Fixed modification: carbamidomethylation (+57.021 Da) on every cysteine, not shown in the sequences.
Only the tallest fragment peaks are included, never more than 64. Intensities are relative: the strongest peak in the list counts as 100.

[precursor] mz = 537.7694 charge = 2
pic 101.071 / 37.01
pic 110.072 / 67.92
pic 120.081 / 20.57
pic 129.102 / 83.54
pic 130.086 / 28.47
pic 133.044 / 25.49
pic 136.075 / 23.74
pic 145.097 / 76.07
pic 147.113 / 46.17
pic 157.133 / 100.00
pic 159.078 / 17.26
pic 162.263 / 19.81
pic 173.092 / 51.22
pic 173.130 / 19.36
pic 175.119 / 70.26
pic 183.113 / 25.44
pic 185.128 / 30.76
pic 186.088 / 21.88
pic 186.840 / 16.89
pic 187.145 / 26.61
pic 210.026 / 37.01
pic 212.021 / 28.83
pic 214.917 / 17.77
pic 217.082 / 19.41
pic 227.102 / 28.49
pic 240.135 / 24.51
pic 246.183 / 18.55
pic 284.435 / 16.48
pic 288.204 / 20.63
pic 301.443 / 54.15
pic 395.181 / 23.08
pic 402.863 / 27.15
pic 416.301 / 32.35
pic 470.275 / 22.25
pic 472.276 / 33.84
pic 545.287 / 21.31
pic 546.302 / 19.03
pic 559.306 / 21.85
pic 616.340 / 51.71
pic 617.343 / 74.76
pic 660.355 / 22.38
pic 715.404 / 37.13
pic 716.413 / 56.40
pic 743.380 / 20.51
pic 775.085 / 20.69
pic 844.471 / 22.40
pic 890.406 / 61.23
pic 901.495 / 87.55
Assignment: ALDTDSPEVK
Match confidence: confident, 98%
Modifications: none
Monoisotopic mass: 1073.5241 Da
Mass error: +0.2 ppm
Intensity explained: 25%
Cleavages seen: 5 of 9
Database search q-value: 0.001
Neutral mass: 1073.524 Da
Order not shown by the fragments: A1-L2, D3-D5, P7-E8
Fragment annotation:
y(1)-H2O	129.102
y(1)-NH3	130.086
y(1)	147.113
a(2)	157.133
b(2)	185.128
y(2)	246.183
y(4)	472.276
y(5)	559.306
y(8)	890.406

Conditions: Sample source (organism): Sus scrofa domesticus. Cleavage enzyme: trypsin. How were the spectra acquired? On Q Exactive HF, using HCD.